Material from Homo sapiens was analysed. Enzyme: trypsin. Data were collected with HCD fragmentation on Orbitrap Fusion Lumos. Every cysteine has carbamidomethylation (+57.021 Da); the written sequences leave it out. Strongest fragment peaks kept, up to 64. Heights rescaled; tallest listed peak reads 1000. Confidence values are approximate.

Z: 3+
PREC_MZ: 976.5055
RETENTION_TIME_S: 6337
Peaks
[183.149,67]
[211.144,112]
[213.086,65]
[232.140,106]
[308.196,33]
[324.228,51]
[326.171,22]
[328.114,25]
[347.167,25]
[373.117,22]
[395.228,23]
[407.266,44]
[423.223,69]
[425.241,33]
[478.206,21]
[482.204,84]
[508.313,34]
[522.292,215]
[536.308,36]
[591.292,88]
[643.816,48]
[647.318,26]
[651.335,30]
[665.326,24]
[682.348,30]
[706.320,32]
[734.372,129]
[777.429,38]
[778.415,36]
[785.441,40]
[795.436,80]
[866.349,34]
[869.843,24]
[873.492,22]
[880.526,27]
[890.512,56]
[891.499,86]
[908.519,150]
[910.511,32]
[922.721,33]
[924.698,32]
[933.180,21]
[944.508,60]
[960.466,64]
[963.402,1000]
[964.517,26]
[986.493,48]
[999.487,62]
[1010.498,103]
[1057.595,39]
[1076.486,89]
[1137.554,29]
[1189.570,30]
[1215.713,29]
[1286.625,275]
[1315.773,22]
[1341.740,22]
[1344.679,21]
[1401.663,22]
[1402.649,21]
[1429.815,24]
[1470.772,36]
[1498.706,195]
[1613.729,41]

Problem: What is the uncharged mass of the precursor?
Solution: From (m/z − 1.00728) × 3 we get 2926.495 Da.

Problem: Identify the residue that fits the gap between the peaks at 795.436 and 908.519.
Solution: With a residue mass of 113.084, leucine or isoleucine (L/I) matches the gap of 113.083.

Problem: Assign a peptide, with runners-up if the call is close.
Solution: LIAGPAANSLPPIVDPDPLIPCDLMDGR, 0.99

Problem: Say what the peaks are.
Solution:
internal LP-CO: 183.149
internal LP: 211.144
internal DP: 213.086
y2: 232.140
internal LPP: 308.196
internal PLI: 324.228
internal DPL: 326.171
internal DPD: 328.114
y3: 347.167
internal PCD: 373.117
internal SLPP: 395.228
internal PPIV: 407.266
internal PDPL: 423.223
internal PIVD: 425.241
y4: 478.206
y8²⁺: 482.204
internal PPIVD: 522.292
internal PDPLI: 536.308
y5: 591.292
y11²⁺: 643.816
y6: 706.320
b9-H2O: 777.429
b9-NH3: 778.415
b9: 795.436
y7: 866.349
a10: 880.526
b10-H2O: 890.512
b10-NH3: 891.499
b10: 908.519
y8: 963.402
y18²⁺: 1010.498
y9: 1076.486
y10: 1189.570
b13: 1215.713
y11: 1286.625
y12: 1401.663
b15: 1429.815
y13: 1498.706
y14: 1613.729

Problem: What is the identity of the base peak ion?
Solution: You are looking at y8 at m/z 963.402, which corresponds to the last 8 residues (PCDLMDGR), charge 1+.